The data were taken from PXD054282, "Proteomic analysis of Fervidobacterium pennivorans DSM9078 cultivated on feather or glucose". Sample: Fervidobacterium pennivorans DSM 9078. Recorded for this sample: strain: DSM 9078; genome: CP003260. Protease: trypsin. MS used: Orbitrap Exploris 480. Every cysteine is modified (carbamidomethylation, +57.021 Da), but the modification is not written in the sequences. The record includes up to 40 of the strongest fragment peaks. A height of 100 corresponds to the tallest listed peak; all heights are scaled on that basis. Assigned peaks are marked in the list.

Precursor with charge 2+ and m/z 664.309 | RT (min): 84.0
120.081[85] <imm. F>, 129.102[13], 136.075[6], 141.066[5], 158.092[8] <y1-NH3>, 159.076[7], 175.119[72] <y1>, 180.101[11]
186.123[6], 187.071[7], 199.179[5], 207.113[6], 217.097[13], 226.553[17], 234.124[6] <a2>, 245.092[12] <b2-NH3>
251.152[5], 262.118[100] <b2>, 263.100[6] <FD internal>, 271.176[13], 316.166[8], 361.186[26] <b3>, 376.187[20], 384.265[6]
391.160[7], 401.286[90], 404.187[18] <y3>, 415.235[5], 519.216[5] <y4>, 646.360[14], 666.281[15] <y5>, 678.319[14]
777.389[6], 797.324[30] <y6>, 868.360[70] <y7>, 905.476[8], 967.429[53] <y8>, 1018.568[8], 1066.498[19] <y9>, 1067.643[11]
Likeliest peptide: FNVVAMFDNDR (near certain, 99%)
Calculated monoisotopic mass: 1326.6027 Da
Bonds covered: 8 of 10
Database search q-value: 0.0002
Precursor neutral mass: 1326.603 Da
Residues the ladder does not order: F1-N2, N9-D10
Further peaks fit a co-eluting peptide: GEFFNEFVIKVPENYR [z=3] - b2 (187.071), y5 (678.319), y6 (777.389), y7 (905.476), y8 (1018.568)